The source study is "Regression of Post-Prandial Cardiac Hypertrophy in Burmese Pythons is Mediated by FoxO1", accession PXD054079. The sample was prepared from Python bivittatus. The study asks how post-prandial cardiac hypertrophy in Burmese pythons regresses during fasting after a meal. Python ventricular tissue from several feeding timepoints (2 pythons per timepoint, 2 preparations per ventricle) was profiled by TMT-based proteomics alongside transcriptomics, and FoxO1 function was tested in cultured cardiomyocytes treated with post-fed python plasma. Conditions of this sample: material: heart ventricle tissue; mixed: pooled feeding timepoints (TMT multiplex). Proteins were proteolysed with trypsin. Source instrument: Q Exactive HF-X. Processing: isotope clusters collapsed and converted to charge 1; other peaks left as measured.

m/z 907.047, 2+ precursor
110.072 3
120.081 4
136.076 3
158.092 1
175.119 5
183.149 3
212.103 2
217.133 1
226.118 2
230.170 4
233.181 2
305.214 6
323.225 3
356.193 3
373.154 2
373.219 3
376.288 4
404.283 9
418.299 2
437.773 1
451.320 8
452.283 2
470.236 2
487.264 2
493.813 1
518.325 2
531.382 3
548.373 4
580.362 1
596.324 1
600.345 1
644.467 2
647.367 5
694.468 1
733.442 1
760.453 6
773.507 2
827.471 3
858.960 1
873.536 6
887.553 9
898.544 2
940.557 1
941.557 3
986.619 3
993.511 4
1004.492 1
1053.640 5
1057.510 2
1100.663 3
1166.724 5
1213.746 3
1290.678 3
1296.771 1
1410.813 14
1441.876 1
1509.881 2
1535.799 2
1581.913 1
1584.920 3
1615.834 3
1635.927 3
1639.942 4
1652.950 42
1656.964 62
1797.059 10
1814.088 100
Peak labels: 158.092: y1-NH3, 175.119: y1, 305.214: tag ion, 356.193: y3-NH3, 373.219: y3, 376.288: a1, 404.283: b1, 470.236: y4-NH3, 487.264: y4, 518.325: b2, 600.345: y5, 647.367: b3, 760.453: b4, 827.471: y7, 873.536: b5, 940.557: y8, 986.619: b6, 1053.640: y9, 1100.663: b7, 1166.724: y10, 1213.746: b8
Leading candidate: (tmtpro)-VNELLLNILNPTR
Probability: 0.99
Modified residues: a TMTpro tag on the N-terminus | Explained intensity: 19% | Backbone bonds with an ion: 11 of 12 | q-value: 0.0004 | Protein's organism: Python bivittatus | Precursor neutral mass: 1812.079 Da